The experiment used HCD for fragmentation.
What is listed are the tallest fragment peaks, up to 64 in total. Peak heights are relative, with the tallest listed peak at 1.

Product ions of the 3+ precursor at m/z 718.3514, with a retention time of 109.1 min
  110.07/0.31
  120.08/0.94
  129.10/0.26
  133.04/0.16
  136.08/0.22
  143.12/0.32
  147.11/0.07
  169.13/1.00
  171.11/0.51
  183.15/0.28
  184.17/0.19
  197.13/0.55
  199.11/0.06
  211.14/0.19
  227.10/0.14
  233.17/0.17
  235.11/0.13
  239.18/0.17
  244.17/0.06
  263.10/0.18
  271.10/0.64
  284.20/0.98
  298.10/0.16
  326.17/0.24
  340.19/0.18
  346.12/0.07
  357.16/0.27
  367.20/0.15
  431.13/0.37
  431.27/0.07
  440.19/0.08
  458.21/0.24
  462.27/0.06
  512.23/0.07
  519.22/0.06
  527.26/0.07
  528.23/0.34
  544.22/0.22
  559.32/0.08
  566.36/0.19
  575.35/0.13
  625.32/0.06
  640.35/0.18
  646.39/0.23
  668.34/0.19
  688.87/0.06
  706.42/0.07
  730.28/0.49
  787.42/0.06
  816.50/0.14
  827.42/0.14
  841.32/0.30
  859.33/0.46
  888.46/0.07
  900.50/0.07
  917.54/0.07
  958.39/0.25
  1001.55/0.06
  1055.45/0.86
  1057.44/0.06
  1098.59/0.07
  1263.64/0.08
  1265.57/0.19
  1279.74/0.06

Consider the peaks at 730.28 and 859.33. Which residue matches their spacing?
The residue matching the gap of 129.05 is glutamate (E), residue mass 129.04.

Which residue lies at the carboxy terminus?
Aspartate [D].

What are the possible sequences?
GLLFPVC[+57.0215]TPLPVEGELC[+57.0215]HD
Estimated probability: 0.99
Lower-ranked matches: nothing close

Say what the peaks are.
y2	271.10
y3	431.13
y4	544.22
y6	730.28
y7	859.33
y8	958.39
y9	1055.45
y9(2+)	528.23
y11	1265.57
b2	171.11
b3	284.20
b4	431.27
b7	787.42
b8	888.46
b10	1098.59
y7-H2O	841.32
y9-H2O(2+)	519.22
a2	143.12
internal PV-CO	169.13
internal PL-CO	183.15
internal PV	197.13
internal TP	199.11
internal PL	211.14
internal C[+57.0215]H	298.10
internal PVE	326.17
internal PVC[+57.0215]	357.16
internal PVC[+57.0215]T	458.21
internal PVEGE	512.23
internal PVEGEL	625.32
internal PVC[+57.0215]TPL	668.34
immonium H	110.07
immonium F	120.08
immonium C(cam)	133.04